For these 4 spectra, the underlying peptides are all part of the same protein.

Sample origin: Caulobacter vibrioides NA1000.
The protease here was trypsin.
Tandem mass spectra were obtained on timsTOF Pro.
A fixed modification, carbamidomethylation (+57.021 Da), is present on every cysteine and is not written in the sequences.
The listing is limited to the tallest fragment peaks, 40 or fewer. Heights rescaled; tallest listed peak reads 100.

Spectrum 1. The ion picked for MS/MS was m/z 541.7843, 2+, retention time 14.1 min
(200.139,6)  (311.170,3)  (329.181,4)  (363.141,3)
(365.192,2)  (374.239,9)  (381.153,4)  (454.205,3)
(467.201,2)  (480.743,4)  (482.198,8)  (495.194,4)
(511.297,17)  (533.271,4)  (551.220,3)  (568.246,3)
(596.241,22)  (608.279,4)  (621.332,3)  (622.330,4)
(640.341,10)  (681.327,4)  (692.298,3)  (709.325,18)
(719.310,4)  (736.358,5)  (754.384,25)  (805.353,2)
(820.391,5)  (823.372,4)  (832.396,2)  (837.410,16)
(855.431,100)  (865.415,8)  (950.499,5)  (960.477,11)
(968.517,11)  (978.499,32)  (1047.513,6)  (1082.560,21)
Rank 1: NITNEHNIK - 99%
Identified fragments: 855.431 [y7+] | 754.384 [y6+] | 1082.560 [precursor+] | 709.325 [b6+] | 511.297 [y4+] | 968.517 [y8+] | 640.341 [y5+] | 374.239 [y3+] | 482.198 [internal TNEH] | 200.139 [a2+] | 950.499 [y8-H2O+] | 533.271 [precursor-NH3++] | 495.194 [internal NEHN] | 681.327 [a6+] | 381.153 [internal NEH] | 823.372 [b7+] | 622.330 [y5-H2O+] | 329.181 [b3+] | 692.298 [b6-NH3+] | 363.141 [internal NEH-H2O] | 311.170 [b3-H2O+] | 365.192 [internal HNI] | 805.353 [b7-H2O+]

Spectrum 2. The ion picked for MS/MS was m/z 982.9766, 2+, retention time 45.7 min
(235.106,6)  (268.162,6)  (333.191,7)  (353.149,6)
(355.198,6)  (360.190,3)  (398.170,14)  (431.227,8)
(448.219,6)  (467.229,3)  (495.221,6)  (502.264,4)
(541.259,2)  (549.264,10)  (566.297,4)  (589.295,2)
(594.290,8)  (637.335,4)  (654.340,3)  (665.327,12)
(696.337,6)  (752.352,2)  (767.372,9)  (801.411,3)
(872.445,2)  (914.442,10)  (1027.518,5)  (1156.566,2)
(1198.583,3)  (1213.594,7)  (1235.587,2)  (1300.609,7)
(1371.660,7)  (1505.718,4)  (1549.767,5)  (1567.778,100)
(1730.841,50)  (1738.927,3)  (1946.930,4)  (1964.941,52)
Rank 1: YAYPVASGELFAFTDWK - 99%
Identified fragments: 1567.778 [y14+] | 1964.941 [precursor+] | 1730.841 [y15+] | 398.170 [b3+] | 665.327 [b6+] | 549.264 [y4+] | 914.442 [y7+] | 767.372 [y6+] | 431.227 [internal AYPV] | 594.290 [b5+] | 1371.660 [y12+] | 1300.609 [y11+] | 1213.594 [y10+] | 333.191 [y2+] | 355.198 [internal PVAS] | 696.337 [y5+] | 235.106 [b2+] | 448.219 [y3+] | 495.221 [b4+] | 1549.767 [y14-H2O+] | 1027.518 [y8+] | 637.335 [a6+] | 566.297 [a5+] | 360.190 [internal YPV] | 1198.583 [b11+] | 467.229 [a4+] | 1156.566 [y9+] | 541.259 [internal PVASGE] | 752.352 [b7+]

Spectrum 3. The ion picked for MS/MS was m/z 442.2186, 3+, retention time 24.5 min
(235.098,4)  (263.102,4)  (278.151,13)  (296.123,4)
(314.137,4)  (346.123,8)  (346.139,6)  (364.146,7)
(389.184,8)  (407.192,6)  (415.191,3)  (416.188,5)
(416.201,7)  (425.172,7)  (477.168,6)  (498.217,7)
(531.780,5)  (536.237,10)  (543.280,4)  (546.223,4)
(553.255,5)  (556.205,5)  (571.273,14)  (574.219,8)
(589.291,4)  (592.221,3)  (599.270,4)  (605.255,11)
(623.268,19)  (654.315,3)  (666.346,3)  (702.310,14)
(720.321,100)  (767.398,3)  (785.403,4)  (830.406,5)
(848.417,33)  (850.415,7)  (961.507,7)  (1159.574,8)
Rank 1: FDTIKPSEEMK - 99%
Identified fragments: 720.321 [y6+] | 848.417 [y7+] | 623.268 [y5+] | 702.310 [y6-H2O+] | 278.151 [y2+] | 605.255 [y5-H2O+] | 536.237 [y4+] | 574.219 [internal PSEEM] | 389.184 [y3-H2O+] | 346.123 [internal SEE] | 1159.574 [y10-H2O+] | 961.507 [y8+] | 364.146 [b3+] | 416.201 [y7-NH3++] | 346.139 [b3-H2O+] | 407.192 [y3+] | 830.406 [y7-H2O+] | 531.780 [y9++] | 314.137 [internal PSE] | 296.123 [internal PSE-H2O] | 263.102 [b2+] | 589.291 [y10++]

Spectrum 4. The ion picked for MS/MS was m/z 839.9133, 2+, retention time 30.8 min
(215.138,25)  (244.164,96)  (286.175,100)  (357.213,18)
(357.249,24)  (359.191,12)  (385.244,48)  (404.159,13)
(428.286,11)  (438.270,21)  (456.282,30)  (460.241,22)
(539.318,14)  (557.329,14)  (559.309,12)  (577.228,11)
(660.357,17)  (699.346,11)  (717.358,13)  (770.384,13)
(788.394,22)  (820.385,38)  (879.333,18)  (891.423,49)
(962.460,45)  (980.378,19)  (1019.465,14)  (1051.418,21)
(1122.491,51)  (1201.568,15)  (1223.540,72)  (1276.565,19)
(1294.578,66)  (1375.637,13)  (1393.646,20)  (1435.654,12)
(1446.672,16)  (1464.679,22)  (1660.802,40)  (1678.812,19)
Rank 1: TLAVATCAACTVTDPK - 99%
Identified fragments: 286.175 [b3+] | 244.164 [y2+] | 1223.540 [y11+] | 1294.578 [y12+] | 1122.491 [y10+] | 891.423 [y8+] | 385.244 [b4+] | 962.460 [y9+] | 820.385 [y7+] | 456.282 [b5+] | 215.138 [b2+] | 357.249 [a4+] | 788.394 [b8+] | 460.241 [y4+] | 1464.679 [y14+] | 438.270 [b5-H2O+] | 1393.646 [y13+] | 1678.812 [precursor+] | 1276.565 [y12-H2O+] | 660.357 [y6+] | 1446.672 [y14-H2O+] | 1201.568 [b12-H2O+] | 557.329 [b6+] | 1019.465 [b10+] | 539.318 [b6-H2O+] | 770.384 [b8-H2O+] | 404.159 [internal ATCA] | 717.358 [b7+] | 1375.637 [y13-H2O+] | 1435.654 [b14+] | 559.309 [y5+] | 359.191 [y3+] | 428.286 [a5+] | 699.346 [b7-H2O+]

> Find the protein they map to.
TonB-dependent receptor (CCNA_02048, A0A0H3C9P0).

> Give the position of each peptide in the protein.
FDTIKPSEEMK (165-175), TLAVATCAACTVTDPK (590-605), YAYPVASGELFAFTDWK (632-648), NITNEHNIK (692-700).

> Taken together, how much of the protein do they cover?
Coverage: 53 of 726 residues, 7%.